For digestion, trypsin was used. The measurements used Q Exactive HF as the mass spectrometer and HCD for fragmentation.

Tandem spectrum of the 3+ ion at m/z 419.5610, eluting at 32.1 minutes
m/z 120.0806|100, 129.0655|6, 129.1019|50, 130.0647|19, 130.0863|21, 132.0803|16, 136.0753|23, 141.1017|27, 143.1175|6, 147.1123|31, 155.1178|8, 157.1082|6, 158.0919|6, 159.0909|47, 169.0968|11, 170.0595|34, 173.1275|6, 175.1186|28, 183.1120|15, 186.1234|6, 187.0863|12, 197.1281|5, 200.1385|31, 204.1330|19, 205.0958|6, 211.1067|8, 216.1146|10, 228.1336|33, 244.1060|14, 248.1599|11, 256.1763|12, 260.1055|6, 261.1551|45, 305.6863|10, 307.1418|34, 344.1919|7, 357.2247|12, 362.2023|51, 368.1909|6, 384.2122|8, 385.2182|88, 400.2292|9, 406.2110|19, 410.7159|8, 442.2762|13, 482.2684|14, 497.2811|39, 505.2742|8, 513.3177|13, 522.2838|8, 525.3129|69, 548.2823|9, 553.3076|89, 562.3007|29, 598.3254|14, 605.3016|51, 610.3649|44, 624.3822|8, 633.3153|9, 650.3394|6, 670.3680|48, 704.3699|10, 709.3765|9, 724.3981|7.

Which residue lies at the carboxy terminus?
Lysine, written K.

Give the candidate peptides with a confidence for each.
RVEPAVGWTGGK
Estimated confidence: very strong

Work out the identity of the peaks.
120.08 is b(2)-NH3++, 129.10 is y(1)-H2O, 130.09 is y(1)-NH3, 141.10 is internal PA-CO, 147.11 is y(1), 159.09 is immonium W, 169.10 is internal PA, 186.12 is y(2)-H2O, 204.13 is y(2), 216.11 is internal GW-CO, 228.13 is internal AVG, 244.11 is internal GW, 256.18 is b(2), 261.16 is y(3), 344.19 is y(4)-H2O, 357.22 is a(3), 362.20 is y(4), 368.19 is b(3)-NH3, 385.22 is b(3), 482.27 is b(4), 525.31 is a(5), 548.28 is y(5), 553.31 is b(5), 605.30 is y(6), 704.37 is y(7)

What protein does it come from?
Cleavage and polyadenylation specificity factor subunit 1 (Cpsf1, Q9EPU4), residues 423 to 434.

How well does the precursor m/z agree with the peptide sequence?
Computed m/z 419.5630, giving -4.9 ppm error.

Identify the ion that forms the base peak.
The identity of the m/z 120.0806 peak is b(2)-NH3++: the first 2 residues (RV), charge 2+ after loss of ammonia.

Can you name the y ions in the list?
y1, y2, y3, y4, y5, y6 and y7.